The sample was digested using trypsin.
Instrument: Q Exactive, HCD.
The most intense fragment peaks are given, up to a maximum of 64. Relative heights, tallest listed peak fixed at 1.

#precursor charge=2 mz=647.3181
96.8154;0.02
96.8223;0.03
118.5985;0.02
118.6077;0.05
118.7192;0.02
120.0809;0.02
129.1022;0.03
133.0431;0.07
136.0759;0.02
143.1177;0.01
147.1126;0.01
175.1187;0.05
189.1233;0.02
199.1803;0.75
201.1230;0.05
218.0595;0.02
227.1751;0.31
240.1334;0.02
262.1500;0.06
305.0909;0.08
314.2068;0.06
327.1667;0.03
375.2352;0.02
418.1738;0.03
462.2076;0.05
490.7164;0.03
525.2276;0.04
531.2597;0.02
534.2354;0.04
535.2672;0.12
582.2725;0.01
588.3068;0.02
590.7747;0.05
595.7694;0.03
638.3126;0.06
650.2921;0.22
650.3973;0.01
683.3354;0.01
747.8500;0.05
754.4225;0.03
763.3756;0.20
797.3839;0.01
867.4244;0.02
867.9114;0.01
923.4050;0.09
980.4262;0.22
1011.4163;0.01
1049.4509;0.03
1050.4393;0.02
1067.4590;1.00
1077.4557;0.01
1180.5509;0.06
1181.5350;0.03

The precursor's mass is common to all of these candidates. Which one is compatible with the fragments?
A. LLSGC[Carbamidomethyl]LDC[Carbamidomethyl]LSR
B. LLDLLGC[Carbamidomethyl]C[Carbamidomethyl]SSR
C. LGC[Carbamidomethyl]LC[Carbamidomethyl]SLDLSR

Candidate A. Count of matched b and y ions: 17 for A, 7 for B and 5 for C.

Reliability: 99%
Annotation: 175.1187 = y1 | 262.1500 = y2 | 375.2352 = y3 | 535.2672 = y4 | 650.2921 = y5 | 763.3756 = y6 | 923.4050 = y7 | 462.2076 = y7^2+ | 980.4262 = y8 | 490.7164 = y8^2+ | 1067.4590 = y9 | 534.2354 = y9^2+ | 1180.5509 = y10 | 590.7747 = y10^2+ | 227.1751 = b2 | 314.2068 = b3 | 531.2597 = b5 | 1049.4509 = y9-H2O | 1050.4393 = y9-NH3 | 525.2276 = y9-H2O^2+ | 199.1803 = a2 | 638.3126 = p-H2O^2+ | 201.1230 = int LS | 218.0595 = int GC[Carbamidomethyl] | 305.0909 = int SGC[Carbamidomethyl] | 418.1738 = int LSGC[Carbamidomethyl] | 133.0431 = C(cam) immonium